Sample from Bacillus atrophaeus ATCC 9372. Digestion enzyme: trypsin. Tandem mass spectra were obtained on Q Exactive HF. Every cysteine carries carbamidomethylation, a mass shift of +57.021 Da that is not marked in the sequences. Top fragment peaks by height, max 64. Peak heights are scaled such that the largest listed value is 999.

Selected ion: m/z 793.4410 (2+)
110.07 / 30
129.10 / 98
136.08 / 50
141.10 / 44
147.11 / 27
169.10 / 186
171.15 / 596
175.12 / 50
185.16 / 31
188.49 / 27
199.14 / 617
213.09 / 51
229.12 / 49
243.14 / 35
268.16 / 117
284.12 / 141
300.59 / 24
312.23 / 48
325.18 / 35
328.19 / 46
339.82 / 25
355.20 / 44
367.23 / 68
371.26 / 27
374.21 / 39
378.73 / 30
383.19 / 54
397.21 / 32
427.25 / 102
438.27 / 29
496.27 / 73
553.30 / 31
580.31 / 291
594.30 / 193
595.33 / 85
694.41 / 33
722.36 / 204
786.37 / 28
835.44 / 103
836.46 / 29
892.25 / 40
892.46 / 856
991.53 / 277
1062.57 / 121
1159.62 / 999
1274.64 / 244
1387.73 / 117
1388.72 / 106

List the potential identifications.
{"VVIDPAVGLQGYQAR": "99%"}

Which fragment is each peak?
175.12: y1 +R | 374.21: y3 +QA | 594.30: y5 +GY | 722.36: y6 +Q | 835.44: y7 +L | 892.46: y8 +G | 991.53: y9 +V | 496.27: y9²⁺ | 1062.57: y10 +A | 1159.62: y11 +P | 580.31: y11²⁺ | 1274.64: y12 +D | 1387.73: y13 +I | 199.14: b2 +VV | 312.23: b3 +I | 427.25: b4 +D | 694.41: b7 +PAV | 171.15: a2 | 141.10: internal-PA-CO | 169.10: internal-PA | 213.09: internal-DP | 229.12: internal-ID | 268.16: internal-PAV | 284.12: internal-DPA | 328.19: internal-VID | 383.19: internal-DPAV | 397.21: internal-IDPA | 438.27: internal-PAVGL | 136.08: imm(Y)

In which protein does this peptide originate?
Succinate--CoA ligase [ADP-forming] subunit beta (sucC, A0ABN3Z9V8), residues 147 to 161.

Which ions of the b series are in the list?
b2, b3, b4 and b7.